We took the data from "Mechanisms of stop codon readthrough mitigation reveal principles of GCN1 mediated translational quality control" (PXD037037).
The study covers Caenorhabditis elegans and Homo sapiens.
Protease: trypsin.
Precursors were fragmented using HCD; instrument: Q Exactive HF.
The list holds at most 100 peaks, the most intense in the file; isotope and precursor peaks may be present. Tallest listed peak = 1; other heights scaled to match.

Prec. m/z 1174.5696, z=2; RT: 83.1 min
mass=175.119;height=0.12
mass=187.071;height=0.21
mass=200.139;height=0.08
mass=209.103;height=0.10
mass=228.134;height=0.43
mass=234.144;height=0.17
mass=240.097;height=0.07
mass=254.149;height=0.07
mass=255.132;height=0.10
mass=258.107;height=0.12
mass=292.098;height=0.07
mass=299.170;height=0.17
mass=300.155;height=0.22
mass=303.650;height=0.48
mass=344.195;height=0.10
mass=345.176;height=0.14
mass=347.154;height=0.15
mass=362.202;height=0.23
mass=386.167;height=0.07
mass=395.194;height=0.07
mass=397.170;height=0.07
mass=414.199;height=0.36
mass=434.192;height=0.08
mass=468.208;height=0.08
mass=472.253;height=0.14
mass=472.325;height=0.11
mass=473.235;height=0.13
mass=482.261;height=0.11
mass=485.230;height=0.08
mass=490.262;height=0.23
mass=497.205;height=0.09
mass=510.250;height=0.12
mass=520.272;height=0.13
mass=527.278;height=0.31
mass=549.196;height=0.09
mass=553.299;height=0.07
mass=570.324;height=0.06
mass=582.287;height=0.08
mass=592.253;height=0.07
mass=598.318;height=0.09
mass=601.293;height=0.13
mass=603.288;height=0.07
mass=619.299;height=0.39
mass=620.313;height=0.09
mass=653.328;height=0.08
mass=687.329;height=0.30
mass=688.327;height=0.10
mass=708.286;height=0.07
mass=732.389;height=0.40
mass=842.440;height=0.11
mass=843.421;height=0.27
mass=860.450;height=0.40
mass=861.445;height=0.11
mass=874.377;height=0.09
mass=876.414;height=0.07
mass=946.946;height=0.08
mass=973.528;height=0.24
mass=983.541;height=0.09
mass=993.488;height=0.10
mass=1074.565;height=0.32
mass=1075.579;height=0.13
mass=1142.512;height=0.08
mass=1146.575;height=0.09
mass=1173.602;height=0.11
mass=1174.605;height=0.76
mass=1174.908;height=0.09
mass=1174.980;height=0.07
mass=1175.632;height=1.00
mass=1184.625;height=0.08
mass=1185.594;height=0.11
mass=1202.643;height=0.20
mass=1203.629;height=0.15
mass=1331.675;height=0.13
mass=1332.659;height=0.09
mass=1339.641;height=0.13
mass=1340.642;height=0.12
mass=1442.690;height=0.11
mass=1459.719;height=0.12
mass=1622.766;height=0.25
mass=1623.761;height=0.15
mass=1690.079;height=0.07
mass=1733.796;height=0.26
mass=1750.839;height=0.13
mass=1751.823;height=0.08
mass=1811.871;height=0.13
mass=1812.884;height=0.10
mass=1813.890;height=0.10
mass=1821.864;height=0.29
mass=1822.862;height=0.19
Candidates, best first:
#1 DALNLAQM[Dioxidation]QEQTLQLEQQSK [0.90]
Elemental formula: C96H162N28O38S; Monoisotopic mass: 2347.1326 Da; Intensity explained: 56%; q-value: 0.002; Measured neutral mass: 2347.125 Da; Residues whose order the peaks leave open: D1-A2, S19-K20
Fragment matches: 228.13 LN internal | 732.39 y6 | 860.45 y7 | 619.30 y5 | 414.20 b4 | 1074.57 y9 | 527.28 b5 | 1821.86 y15 | 843.42 y7-NH3 | 1733.80 y14-NH3 | 1622.77 y13 | 973.53 y8 | 490.26 y4 | 362.20 y3 | 300.16 b3 | 187.07 b2 | 1202.64 y10 | 1822.86 y15 M+1 | 234.14 y2 | 299.17 ALN internal | 1623.76 y13 M+1 | 472.25 y4-H2O | 345.18 y3-NH3 | 1331.68 y11 | 1750.84 y14 | 601.29 y5-H2O | 473.24 y4-NH3 | 258.11 QE internal | 510.25 b5-NH3 | 1459.72 y12 | 861.45 y7 M+1 | 1185.59 y10-NH3 | 842.44 y7-H2O | 1442.69 y12-NH3 | 344.20 y3-H2O | 598.32 b6 | 549.20 QM[Dioxidation]QE internal | 200.14 LN-CO internal | 1184.63 y10-H2O | 292.10 QM[Dioxidation] internal | 397.17 b4-NH3 | 386.17 QEQ internal | 240.10 QE-H2O internal | 570.32 a6